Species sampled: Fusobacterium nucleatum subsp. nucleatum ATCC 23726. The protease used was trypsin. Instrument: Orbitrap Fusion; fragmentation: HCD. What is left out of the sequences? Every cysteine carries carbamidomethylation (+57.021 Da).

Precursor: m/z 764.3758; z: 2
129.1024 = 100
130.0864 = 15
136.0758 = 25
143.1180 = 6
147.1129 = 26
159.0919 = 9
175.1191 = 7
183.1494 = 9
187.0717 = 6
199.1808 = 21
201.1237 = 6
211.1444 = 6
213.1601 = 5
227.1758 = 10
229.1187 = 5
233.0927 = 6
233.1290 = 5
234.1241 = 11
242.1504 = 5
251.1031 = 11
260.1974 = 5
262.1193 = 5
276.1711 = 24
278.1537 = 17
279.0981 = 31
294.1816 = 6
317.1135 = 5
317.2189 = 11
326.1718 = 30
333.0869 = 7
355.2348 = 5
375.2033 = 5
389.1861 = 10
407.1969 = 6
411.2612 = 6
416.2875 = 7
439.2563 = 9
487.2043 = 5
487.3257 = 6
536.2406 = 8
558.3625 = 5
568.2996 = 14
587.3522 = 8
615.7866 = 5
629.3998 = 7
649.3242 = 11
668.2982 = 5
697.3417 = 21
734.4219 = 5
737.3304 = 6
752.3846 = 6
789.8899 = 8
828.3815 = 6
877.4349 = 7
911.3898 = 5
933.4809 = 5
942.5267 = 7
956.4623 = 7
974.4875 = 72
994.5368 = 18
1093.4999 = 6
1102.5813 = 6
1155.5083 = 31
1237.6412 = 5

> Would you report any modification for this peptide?
No, none.

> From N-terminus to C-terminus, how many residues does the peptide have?
12 amino acid residues.

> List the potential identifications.
YDFKPLDLEEMK (prob. 0.99)

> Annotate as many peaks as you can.
- y_1, 147.1129
- y_2, 278.1537
- y_3, 407.1969
- y_4, 536.2406
- y_5, 649.3242
- y_7, 877.4349
- y_8, 974.4875
- y_9, 1102.5813
- b_2, 279.0981
- y_1-H2O, 129.1024
- y_1-NH3, 130.0864
- y_3-H2O, 389.1861
- a_2, 251.1031
- internal-PLD, 326.1718
- internal-PLDL, 439.2563
- internal-DLEE, 487.2043
- internal-PLDLE, 568.2996
- internal-PLDLEE, 697.3417
- immonium Y, 136.0758

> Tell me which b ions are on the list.
b2.